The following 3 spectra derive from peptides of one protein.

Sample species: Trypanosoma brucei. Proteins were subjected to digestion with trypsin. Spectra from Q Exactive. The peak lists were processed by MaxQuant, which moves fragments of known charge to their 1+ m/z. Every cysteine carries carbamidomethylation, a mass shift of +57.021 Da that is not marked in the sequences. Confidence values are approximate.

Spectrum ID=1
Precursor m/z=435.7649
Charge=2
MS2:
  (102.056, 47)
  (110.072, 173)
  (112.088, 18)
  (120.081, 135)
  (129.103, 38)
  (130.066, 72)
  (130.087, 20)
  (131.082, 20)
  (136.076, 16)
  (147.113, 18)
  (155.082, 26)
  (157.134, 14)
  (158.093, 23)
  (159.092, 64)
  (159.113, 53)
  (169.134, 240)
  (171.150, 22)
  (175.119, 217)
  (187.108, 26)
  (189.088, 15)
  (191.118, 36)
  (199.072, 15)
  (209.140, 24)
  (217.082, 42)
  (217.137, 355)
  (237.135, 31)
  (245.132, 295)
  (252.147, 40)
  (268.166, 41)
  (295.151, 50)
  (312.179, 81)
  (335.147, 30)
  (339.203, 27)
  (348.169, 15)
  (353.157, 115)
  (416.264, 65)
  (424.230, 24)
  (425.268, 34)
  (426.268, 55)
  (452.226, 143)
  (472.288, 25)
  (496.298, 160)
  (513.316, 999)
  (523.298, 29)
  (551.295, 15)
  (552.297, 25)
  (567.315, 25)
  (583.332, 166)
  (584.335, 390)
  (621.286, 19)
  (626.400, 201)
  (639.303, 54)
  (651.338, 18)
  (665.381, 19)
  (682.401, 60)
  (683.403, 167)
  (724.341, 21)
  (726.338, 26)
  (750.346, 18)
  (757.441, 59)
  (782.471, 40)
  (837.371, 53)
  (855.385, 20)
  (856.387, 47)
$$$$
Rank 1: LMIPGLAR [high]
Assigned peaks: imm(R-NH3) 112.088, int PG 155.082, y1-NH3 158.093, y1 175.119, a2 217.137, b2 245.132, int IPG 268.166, int PGLA 339.203, y4 416.264, y5 513.316, y6 626.400, y7 757.441

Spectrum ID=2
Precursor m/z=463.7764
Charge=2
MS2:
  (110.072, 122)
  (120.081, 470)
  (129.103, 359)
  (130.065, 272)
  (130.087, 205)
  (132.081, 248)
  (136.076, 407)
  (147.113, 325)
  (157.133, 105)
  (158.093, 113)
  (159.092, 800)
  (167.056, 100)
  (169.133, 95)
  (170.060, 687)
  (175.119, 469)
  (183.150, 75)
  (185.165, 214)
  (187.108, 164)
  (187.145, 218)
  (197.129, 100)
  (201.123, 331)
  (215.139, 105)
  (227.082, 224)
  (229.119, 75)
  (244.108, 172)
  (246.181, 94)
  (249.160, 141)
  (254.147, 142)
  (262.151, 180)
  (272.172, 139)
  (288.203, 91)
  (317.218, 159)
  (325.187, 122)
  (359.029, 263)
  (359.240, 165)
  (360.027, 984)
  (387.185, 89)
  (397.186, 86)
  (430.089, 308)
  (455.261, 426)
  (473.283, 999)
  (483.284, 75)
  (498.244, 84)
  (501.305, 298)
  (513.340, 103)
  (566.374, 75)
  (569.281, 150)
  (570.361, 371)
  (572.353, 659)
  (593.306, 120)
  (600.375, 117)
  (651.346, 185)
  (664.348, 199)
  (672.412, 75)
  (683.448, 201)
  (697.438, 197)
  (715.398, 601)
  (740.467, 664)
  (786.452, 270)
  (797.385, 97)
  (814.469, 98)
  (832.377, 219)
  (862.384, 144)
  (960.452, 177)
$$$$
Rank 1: WGLGPVAVK [high]
Assigned peaks: y1-H2O 129.103, y1-NH3 130.087, y1 147.113, imm(W) 159.092, b2 244.108, y2 246.181, y3 317.218, int GLGP 325.187, parent-NH3++ 455.261, y5 513.340, y6 570.361, y7 683.448, y8 740.467

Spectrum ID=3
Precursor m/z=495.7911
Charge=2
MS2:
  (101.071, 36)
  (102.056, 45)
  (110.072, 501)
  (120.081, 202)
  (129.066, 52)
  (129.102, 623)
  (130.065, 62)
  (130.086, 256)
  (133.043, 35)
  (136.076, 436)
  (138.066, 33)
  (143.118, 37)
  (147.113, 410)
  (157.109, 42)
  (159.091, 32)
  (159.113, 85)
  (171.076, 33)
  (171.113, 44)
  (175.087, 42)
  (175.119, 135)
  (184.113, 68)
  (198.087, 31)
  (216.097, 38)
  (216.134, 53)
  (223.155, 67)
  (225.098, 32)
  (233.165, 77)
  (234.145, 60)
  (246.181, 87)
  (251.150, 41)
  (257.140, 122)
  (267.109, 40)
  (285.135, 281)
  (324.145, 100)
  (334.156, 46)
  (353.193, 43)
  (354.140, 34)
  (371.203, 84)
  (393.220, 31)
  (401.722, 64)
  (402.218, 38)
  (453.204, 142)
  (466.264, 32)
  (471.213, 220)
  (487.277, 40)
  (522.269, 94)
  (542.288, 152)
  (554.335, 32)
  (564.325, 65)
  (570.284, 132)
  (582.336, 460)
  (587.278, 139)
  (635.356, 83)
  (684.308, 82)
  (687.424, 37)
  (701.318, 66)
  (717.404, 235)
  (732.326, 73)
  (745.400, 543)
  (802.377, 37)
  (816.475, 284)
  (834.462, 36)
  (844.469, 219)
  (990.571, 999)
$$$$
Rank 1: RPLSQYVK [high]
Assigned peaks: imm(Q) 101.071, y1-H2O 129.102, y1-NH3 130.086, imm(Y) 136.076, y1 147.113, y2 246.181, parent-NH3++ 487.277, b5-H2O 564.325, b5 582.336, a6 717.404, b6 745.400, a7 816.475, b7 844.469, parent 990.571

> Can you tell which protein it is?
Centromere/microtubule binding protein cbf5, putative (Tb10.100.0060, Q38CM1).

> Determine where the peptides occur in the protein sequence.
RPLSQYVK (62-69), LMIPGLAR (295-302), WGLGPVAVK (360-368).

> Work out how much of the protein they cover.
The coverage comes to 25 of 427 residues, or 6%.